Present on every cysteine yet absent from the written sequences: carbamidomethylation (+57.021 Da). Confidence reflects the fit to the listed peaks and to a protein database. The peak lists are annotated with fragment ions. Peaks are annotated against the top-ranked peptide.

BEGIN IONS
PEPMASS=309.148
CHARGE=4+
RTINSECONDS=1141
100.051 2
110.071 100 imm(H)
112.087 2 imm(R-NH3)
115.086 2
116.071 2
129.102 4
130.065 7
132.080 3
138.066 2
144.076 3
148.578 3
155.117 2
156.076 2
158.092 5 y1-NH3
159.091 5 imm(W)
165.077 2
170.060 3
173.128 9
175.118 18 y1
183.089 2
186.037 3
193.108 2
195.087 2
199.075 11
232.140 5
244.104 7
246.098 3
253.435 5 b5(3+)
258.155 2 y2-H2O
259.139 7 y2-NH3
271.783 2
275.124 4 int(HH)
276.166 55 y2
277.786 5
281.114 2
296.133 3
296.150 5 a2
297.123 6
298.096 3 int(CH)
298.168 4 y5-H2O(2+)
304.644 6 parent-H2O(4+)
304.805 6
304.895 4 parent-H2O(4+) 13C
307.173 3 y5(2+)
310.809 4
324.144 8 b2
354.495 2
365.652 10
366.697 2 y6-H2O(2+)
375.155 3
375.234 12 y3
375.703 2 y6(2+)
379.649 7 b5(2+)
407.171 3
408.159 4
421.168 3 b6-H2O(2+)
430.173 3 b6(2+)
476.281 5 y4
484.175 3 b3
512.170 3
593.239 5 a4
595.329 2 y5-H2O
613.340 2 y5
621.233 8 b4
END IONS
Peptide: HWCHHTVTR
Confidence: 0.99
Alternatives: none close
Mods: only the fixed ones
Molecular formula: C53H76N20O13S
Theoretical neutral mass: 1232.5621 Da
Intensity explained: 68%
Protein: Collagen alpha-1(XXVI) chain (COL26A1, Q96A83)
Position in protein: 54-62

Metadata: Taxon: Homo sapiens. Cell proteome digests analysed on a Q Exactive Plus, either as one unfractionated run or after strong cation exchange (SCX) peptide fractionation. The digesting enzyme was trypsin. Precursor fragmentation: HCD.